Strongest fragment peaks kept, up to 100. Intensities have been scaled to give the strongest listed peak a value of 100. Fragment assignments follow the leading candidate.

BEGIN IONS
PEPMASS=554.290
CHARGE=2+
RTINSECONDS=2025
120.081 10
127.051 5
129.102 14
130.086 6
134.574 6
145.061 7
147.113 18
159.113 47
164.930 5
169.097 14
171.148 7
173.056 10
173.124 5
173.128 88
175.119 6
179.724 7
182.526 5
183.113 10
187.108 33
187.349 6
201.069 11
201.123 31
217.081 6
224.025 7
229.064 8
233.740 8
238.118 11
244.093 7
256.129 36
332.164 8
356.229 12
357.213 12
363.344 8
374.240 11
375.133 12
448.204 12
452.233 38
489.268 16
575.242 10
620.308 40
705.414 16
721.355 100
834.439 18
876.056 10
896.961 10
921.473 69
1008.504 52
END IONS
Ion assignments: 147.113: y1, 374.240: y3, 489.268: y4, 620.308: y5, 721.355: y6, 834.439: y7, 921.473: y8, 1008.504: y9, 187.108: b2, 129.102: y1-H2O, 130.086: y1-NH3, 356.229: y3-H2O, 357.213: y3-NH3, 452.233: y8-H2O^2, 169.097: b2-H2O, 256.129: b3-H2O, 159.113: a2, 173.128: internal SL-CO, 183.113: internal SL-H2O, 201.123: internal SL, 244.093: internal DQ, 375.133: internal MDQ
Candidate sequences:
1. VSSLTMDQVK (0.99)
Theoretical neutral mass: 1106.5642 Da
Matched intensity: 77%
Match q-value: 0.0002
Observed mass: 1106.565 Da
Order not fixed by the main ion series: Q8-V9

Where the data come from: Species sampled: Candidatus Thiodictyon syntrophicum str. Cad16. Purple sulfur bacterium str. Cad16T cultures were incubated in dialysis bags in the Lake Cadagno chemocline for three months. Samples were taken during day (light) and night (dark) to compare the proteome by label-free quantitative proteomics. Sample conditions: strain: Cad16T; genome: GCA_002813775.1; material: cells from in situ dialysis bag culture; medium: autotrophic Pfennig's medium II; setting: Lake Cadagno chemocline, in situ. Cleaved with trypsin. Acquired on Q Exactive with HCD.